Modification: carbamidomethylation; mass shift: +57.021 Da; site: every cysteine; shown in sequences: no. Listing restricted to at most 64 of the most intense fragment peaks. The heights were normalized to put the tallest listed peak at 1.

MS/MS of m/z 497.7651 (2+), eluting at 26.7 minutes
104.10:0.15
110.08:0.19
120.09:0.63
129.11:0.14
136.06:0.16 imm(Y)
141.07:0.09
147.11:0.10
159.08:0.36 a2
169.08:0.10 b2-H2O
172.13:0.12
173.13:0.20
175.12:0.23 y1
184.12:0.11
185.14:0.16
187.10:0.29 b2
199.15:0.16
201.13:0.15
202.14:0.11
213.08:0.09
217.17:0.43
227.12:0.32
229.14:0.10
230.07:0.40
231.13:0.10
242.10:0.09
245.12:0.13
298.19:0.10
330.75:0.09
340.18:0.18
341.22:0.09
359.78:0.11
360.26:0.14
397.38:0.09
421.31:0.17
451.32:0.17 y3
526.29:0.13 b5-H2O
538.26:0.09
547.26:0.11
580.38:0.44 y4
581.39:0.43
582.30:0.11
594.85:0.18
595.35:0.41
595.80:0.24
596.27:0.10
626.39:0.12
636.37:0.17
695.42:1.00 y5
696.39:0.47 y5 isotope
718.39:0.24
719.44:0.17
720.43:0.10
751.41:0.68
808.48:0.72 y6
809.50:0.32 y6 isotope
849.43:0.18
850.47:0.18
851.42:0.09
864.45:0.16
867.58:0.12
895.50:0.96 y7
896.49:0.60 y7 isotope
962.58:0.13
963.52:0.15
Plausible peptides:
  VSIDEYLR: 99%
PTMs: none
Elemental formula: C44H71N11O15
Mass error: +2.5 ppm
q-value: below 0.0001
Protein's organism: Nitrosopumilus maritimus
Order taken from the database: Y6-L7

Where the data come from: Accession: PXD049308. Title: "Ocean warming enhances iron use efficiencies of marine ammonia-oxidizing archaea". Derived from Nitrosopumilus maritimus SCM1. The sample: strain: SCM1; material: whole cells; medium: trace metal clean medium with 1 mM ammonia. Peptides were produced with trypsin as the protease. MS instrument: Orbitrap Fusion. Fragment tolerance: 0.5 m/z.